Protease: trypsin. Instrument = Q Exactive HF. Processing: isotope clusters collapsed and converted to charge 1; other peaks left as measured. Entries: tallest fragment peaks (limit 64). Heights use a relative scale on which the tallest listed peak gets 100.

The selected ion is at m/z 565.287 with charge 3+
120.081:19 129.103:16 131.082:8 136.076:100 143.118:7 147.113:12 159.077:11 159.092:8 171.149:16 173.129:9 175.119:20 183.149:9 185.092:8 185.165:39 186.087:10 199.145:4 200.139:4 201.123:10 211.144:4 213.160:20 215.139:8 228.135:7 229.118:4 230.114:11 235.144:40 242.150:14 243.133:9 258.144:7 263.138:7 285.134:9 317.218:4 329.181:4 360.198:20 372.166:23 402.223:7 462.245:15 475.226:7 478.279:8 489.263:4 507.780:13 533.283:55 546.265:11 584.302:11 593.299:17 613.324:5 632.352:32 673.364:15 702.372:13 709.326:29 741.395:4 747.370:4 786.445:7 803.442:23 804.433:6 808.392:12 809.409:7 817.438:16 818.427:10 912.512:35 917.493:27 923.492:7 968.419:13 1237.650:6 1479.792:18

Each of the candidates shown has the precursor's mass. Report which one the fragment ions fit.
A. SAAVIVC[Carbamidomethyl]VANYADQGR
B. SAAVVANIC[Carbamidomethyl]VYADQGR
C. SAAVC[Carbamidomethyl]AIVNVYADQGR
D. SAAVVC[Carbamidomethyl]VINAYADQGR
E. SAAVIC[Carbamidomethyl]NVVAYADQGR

B. Compare the matched b and y ions: 8 for A, 11 for B, 9 for C, 8 for D and 8 for E.

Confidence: 90%
Fragment assignments: a2 131.082, Y immonium 136.076, b2 159.077, y1 175.119, b3 230.114, int. AAV 242.150, b4 329.181, y3 360.198, y4 475.226, y5 546.265, b7 613.324, y6 709.326, y7 808.392, y8 968.419